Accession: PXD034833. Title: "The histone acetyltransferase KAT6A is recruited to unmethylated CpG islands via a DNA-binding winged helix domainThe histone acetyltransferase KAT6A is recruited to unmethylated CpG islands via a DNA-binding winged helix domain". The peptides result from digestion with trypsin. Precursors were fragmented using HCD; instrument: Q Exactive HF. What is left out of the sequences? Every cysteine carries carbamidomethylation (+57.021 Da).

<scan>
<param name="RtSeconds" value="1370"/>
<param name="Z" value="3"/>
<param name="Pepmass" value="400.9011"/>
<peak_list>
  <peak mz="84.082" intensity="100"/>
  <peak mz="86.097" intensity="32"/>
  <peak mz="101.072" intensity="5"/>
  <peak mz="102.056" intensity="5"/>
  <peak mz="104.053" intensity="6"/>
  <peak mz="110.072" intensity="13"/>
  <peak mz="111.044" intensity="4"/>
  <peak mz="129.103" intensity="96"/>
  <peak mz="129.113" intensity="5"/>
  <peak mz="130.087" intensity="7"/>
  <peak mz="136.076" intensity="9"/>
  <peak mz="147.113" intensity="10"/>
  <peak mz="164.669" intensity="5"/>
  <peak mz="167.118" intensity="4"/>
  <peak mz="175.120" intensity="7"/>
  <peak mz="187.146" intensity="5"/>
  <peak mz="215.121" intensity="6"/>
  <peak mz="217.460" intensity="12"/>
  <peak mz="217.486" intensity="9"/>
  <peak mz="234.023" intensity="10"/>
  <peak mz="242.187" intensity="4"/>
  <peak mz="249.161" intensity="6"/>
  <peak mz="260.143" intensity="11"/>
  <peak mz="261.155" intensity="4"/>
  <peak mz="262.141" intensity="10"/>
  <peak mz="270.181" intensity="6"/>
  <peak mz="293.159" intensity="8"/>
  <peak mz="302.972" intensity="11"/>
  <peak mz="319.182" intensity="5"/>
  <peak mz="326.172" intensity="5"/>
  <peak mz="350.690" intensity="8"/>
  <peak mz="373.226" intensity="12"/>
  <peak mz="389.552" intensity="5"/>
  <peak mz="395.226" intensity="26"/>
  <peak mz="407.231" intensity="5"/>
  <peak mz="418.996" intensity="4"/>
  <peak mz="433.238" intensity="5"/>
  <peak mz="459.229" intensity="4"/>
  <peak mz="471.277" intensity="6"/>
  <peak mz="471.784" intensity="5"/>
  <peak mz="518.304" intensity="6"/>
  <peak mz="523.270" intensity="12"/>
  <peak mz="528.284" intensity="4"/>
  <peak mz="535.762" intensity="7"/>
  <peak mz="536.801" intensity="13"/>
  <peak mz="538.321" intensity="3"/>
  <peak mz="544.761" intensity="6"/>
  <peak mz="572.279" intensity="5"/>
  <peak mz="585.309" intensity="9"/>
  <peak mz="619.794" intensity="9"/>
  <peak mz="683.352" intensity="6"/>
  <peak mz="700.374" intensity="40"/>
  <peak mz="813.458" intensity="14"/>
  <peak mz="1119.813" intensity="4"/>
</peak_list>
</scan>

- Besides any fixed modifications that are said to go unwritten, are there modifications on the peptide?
  No, there is none to report.

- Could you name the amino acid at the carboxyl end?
  Lysine, K.

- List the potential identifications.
  KMKLPGRENK, 99%

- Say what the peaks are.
  84.082 [K-NH3 immonium]; 86.097 [L/I immonium]; 102.056 [E immonium]; 104.053 [M immonium]; 129.103 [y1-H2O]; 129.113 [R immonium]; 130.087 [y1-NH3]; 147.113 [y1]; 260.143 [b2]; 261.155 [y2]; 293.159 [y5-H2O^2+]; 350.690 [y6^2+]; 373.226 [int MKL]; 395.226 [parent-NH3^3+]; 407.231 [y7^2+]; 471.277 [y8^2+]; 528.284 [y4-H2O]; 536.801 [y9^2+]; 585.309 [y5-H2O]; 683.352 [y6-NH3]; 700.374 [y6]; 813.458 [y7]

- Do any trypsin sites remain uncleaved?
  It contains 3, located after K1, K3 and R7.

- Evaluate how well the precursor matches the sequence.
  The m/z calculates to 400.9009, so the error is +0.5 ppm.

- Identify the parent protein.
  Large ribosomal subunit protein eL18 (RPL18, Q07020), residues 69 to 78.